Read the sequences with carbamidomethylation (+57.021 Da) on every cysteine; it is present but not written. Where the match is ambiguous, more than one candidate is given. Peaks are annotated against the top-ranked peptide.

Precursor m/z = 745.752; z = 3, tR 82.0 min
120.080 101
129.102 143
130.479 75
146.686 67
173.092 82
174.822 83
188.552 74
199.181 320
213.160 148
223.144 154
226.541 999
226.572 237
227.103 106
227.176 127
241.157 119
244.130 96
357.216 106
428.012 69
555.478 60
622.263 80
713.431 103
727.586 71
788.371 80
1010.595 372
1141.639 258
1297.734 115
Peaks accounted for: {"y6": 713.43, "y6++": 357.22, "y9": 1010.60, "y10": 1141.64, "y12": 1297.73, "b2": 227.18, "a2": 199.18, "internal TAA": 244.13}
Top candidate: IITAAPEIEGVMPSIPELAKR
Match probability: 0.90
Also possible: none close
PTMs: none
Calculated monoisotopic mass: 2234.2344 Da
Intensity explained: 35%
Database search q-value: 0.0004
Precursor neutral mass: 2234.234 Da
Residues whose order the peaks leave open: T3-E9, G10-V11, P13-I15, P16-R21

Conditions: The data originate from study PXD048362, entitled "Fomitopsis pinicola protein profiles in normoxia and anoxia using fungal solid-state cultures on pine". Sample from Fomitopsis pinicola. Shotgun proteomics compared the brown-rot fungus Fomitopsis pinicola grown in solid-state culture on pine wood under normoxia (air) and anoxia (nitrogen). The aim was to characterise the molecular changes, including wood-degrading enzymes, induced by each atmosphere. Proteolytic enzyme: trypsin. Tandem mass spectra were obtained on Orbitrap Exploris 480.